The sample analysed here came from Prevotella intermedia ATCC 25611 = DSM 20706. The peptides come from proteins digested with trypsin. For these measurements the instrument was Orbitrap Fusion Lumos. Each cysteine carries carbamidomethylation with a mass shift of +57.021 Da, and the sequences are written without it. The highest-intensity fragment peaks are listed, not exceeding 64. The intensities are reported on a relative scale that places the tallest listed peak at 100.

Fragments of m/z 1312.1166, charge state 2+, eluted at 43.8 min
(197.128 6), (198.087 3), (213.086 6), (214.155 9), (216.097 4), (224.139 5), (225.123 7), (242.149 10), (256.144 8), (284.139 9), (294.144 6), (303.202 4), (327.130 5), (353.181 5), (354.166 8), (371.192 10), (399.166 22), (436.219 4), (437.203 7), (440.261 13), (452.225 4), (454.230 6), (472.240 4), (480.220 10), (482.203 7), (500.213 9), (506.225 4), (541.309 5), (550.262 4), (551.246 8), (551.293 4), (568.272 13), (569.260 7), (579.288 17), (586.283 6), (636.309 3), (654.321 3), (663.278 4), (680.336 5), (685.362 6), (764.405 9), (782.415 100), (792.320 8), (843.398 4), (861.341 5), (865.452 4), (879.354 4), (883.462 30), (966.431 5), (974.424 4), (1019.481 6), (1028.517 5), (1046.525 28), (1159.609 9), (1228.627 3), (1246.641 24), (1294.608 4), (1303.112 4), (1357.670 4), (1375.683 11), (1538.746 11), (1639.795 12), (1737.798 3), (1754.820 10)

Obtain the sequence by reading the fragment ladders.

Precursor neutral mass is 2622.219 Da (m/z 1312.1166, charge state 2+).

Starting from water plus a proton (19.018), the y series reads from the C-terminus:
y? 303.202: +284.184 = a gap consistent with K + R
y? 440.261: +137.059 = H
y? 541.309: +101.048 = T
y? 685.362: +144.053 = a gap consistent with G + S
y? 782.415: +97.053 = P
y? 883.462: +101.047 = T
y? 1046.525: +163.063 = Y
y? 1159.609: +113.084 = L/I
y? 1246.641: +87.032 = S
y? 1375.683: +129.042 = E
y? 1538.746: +163.063 = Y
y? 1639.795: +101.049 = T
y? 1754.820: +115.025 = D
Beyond the last y ion, up to the whole peptide (MH+): 868.41 = an unread stretch

Starting from a proton (1.007), the b series reads from the N-terminus:
b2 242.149: +241.142 = a gap consistent with L/I + Q
b3 371.192: +129.043 = E
b4 472.240: +101.048 = T
b5 586.283: +114.043 = N

From b 586.283, y 1754.820 and the neutral mass: 283.13 = a gap consistent with P + W

Putting the steps together: <gap 241.142>ETN<gap 283.13>DTYESLYTP<gap 144.053>TH<gap 284.184>. This is not a full sequence. L = Leu or Ile.

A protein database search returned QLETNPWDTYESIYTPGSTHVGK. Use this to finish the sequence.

241.142 Da is QL, whose residues add up to 241.143.
283.13 Da is PW, whose residues add up to 283.132.
144.053 Da is GS, whose residues add up to 144.053.
284.184 Da is VGK, whose residues add up to 284.185.
Calculated mass 2622.224 Da; observed 2622.219 Da.

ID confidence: 0.99
Fragment annotation: 782.415 -> y_8, 883.462 -> y_9, 1046.525 -> y_10, 1246.641 -> y_12, 399.166 -> int. PWD, 579.288 -> int. PGSTHV, 568.272 -> b_5-H2O, 440.261 -> y_4, 1639.795 -> y_15, 1375.683 -> y_13, 1538.746 -> y_14, 1754.820 -> y_16, 242.149 -> b_2, 480.220 -> int. PGSTH, 371.192 -> b_3, 500.213 -> int. PWDT, 214.155 -> a_2, 764.405 -> y_8-H2O, 284.139 -> int. PW, 1159.609 -> y_11, 256.144 -> int. PW-CO, 792.320 -> int. PWDTYE, 354.166 -> b_3-NH3, 225.123 -> b_2-NH3, 569.260 -> b_5-NH3, 1019.481 -> y_18++, 586.283 -> b_5, 454.230 -> b_4-H2O, 685.362 -> y_7, 541.309 -> y_5, 966.431 -> b_8-H2O, 224.139 -> b_2-H2O, 1028.517 -> y_10-H2O, 353.181 -> b_3-H2O, 1357.670 -> y_13-H2O, 1303.112 -> precursor-H2O++, 865.452 -> y_9-H2O, 663.278 -> int. PWDTY, 216.097 -> int. TN, 472.240 -> b_4, 303.202 -> y_3, 198.087 -> int. TN-H2O, 1737.798 -> y_16-NH3, 1228.627 -> y_12-H2O